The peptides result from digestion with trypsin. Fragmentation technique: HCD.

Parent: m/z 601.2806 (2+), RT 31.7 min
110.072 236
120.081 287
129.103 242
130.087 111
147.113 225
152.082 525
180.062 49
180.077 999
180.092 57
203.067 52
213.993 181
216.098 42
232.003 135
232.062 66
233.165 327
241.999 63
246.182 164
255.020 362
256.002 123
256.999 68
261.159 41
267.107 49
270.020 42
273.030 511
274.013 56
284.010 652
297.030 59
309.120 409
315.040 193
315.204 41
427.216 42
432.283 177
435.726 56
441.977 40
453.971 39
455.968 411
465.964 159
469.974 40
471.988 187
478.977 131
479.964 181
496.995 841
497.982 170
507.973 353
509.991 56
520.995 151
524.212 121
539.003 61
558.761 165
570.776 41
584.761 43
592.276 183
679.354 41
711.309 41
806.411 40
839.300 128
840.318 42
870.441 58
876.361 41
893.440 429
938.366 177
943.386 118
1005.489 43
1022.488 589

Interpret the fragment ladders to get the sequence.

Taking the precursor at m/z 601.2806 with its charge of 2+, we get a neutral mass of 1200.547 Da.

y ladder from the C-terminus, baseline water + proton = 19.018:
y1 147.113: +128.095 = K
y2 246.182: +99.069 = V
y4 432.283: +186.101 = a gap that could be S + V
y 806.411: +374.128 = a gap (residues unknown)
y 893.440: +87.029 = S
y 1022.488: +129.048 = E
The whole peptide (MH+) lies 179.07 above the last y ion, matching H with the terminal +42.01

The b series goes from the N-terminus, and its starting value is a proton (1.007):
b1 180.077: +179.070 = H with the terminal +42.01
b2 309.120: +129.043 = E
b4 524.212: +215.092 = a gap that could be N + T, or Q + S

Across the two ladders, b 524.212 to the complement of y 806.411: 128.06 = Q
Across the two ladders, b 524.212 to the complement of y 432.283: 246.07 = a gap that could be D + M

Sequence with mass gaps: [+42.0106]-HESQ[246.07][186.101]VK.

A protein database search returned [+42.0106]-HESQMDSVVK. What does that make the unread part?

Gap 246.07 -> MD (246.067)
Gap 186.101 -> SV (186.100)
Total: 1200.544 Da calculated, 1200.547 Da from the precursor.

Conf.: near certain, 99%
Marked peaks: 110.072 [H immonium], 129.103 [y1-H2O], 130.087 [y1-NH3], 147.113 [y1], 152.082 [a1], 180.077 [b1], 246.182 [y2], 309.120 [b2], 432.283 [y4], 524.212 [b4], 592.276 [precursor-H2O(2+)], 806.411 [y7], 839.300 [b7-H2O], 893.440 [y8], 938.366 [b8-H2O], 1022.488 [y9]